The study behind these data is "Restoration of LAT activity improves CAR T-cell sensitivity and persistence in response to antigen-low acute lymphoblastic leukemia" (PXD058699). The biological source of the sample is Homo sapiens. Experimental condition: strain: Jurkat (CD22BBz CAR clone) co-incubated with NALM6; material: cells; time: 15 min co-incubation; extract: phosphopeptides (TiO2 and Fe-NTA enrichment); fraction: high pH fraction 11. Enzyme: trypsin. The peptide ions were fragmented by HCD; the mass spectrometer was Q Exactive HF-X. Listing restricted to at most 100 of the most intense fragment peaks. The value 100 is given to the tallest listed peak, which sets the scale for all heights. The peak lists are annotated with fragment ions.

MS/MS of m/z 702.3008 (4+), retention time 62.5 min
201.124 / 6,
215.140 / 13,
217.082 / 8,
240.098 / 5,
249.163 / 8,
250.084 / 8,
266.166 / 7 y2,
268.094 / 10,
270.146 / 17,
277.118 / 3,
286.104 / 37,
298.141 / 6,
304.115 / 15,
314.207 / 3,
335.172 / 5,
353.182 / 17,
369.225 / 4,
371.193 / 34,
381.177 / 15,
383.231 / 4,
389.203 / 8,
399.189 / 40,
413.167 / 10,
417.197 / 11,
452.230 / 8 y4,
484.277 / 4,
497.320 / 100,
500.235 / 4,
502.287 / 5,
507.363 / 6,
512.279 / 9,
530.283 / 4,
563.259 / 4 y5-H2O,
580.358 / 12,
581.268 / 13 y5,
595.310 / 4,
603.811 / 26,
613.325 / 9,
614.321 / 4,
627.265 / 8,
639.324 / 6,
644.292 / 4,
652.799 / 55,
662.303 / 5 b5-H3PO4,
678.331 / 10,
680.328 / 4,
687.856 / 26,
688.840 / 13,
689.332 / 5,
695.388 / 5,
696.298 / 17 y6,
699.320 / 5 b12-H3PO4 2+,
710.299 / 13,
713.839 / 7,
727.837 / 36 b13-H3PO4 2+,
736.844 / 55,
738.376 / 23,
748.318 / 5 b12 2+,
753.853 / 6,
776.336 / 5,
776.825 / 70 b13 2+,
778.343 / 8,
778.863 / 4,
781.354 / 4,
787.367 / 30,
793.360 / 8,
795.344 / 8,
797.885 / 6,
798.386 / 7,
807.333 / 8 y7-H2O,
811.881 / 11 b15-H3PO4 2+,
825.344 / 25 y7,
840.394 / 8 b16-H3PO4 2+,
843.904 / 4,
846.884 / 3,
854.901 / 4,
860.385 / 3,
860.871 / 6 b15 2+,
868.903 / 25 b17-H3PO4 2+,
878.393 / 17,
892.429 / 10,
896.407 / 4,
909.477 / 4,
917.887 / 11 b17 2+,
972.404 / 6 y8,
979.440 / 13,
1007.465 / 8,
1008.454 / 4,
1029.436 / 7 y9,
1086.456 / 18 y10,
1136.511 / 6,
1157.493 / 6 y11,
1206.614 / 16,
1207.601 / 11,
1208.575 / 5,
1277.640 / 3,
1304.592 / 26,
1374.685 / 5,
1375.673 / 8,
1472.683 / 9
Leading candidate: R[Label:13C(6)]WS[Phospho]EDC[Carbamidomethyl]R[Label:13C(6)]LEGGGGPAGGFEDEGEDK[Label:2H(4)] [99%]
Error: +2.2 ppm; Observed mass: 2805.174 Da; Stretches of unproven order: R1-G12, G22-E23, D24-K25